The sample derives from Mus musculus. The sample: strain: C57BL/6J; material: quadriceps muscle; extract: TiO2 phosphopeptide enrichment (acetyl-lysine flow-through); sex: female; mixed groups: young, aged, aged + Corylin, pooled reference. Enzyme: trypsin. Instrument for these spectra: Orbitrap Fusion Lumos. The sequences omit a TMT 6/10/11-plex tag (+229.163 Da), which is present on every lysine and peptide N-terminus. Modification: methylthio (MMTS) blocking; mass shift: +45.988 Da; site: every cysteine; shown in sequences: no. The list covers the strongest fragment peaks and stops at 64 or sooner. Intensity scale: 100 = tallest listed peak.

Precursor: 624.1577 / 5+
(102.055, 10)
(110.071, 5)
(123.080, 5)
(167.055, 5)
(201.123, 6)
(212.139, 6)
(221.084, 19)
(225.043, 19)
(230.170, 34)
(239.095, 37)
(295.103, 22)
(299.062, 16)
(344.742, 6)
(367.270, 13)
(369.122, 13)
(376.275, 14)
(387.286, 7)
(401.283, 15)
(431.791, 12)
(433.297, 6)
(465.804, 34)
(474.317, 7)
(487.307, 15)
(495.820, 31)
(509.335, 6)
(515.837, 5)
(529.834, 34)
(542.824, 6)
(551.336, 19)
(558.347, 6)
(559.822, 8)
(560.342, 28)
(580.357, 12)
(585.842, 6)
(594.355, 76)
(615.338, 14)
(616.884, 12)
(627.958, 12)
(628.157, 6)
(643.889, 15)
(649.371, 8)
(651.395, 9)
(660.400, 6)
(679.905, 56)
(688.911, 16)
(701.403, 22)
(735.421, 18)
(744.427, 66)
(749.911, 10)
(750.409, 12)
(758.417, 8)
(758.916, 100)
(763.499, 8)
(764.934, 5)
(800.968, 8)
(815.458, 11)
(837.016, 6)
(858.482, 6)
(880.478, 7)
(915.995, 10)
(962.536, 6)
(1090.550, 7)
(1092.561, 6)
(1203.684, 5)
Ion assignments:
y1 +K: 376.28
y2 2+ +K: 367.27
y3 2+ +E: 431.79
y4 2+ +Q: 495.82
y5 2+ +E: 560.34
y6 2+ +L: 616.88
y7 2+ +S: 660.40
y8 2+ +G: 688.91
b2 2+ +TK: 344.74
b3 2+ +L: 401.28
b4 2+ +E: 465.80
b5 2+ +Q: 529.83
b9 2+: 749.91
y4-NH3 2+: 487.31
y5-H2O 2+: 551.34
y7-H2O 2+: 651.40
y8-H2O 2+: 679.91
y9-H2O 2+: 744.43
y10-H2O 2+: 800.97
y11-H2O 2+: 858.48
y12-H2O 2+: 916.00
SL internal: 201.12
imm(E): 102.06
tag ion: 230.17
b9 2+ iso1: 750.41
Putative peptide: TKLEQQ[Ammonia-loss]VDDLEGSLEQEKK [65%]; alternatively anything else [35%]
Measured neutral mass: 3115.752 Da